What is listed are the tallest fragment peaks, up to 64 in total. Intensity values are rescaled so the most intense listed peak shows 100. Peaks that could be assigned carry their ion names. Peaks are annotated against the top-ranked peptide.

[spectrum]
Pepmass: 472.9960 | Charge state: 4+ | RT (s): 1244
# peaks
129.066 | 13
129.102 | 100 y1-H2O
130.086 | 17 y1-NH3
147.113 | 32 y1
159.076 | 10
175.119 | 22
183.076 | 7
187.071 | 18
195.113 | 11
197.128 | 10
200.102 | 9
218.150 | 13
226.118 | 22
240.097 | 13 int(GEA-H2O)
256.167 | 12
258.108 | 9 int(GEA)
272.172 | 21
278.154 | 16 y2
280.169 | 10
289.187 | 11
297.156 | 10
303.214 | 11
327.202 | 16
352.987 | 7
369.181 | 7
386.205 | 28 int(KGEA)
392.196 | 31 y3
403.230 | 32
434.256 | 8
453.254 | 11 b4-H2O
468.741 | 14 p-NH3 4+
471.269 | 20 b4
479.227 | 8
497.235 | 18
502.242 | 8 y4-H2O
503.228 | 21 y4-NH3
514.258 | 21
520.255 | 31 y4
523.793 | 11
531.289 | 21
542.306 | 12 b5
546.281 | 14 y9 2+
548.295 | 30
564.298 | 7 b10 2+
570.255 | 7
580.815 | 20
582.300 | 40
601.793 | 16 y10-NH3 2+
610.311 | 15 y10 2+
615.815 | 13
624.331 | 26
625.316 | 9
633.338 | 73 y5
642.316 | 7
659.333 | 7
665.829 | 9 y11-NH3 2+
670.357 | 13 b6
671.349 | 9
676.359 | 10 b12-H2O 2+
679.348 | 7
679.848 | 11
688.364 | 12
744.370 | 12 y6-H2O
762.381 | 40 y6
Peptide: RKGEAQQSNKELQNMK (firm, 99%)
Mods: none; Elemental formula: C76H133N27O27S; Precursor error: -1.9 ppm; Organism: Homo sapiens; Neutral mass: 1887.955 Da

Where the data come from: The sample was obtained from Homo sapiens. Cleavage enzyme: trypsin. The data were collected using HCD fragmentation.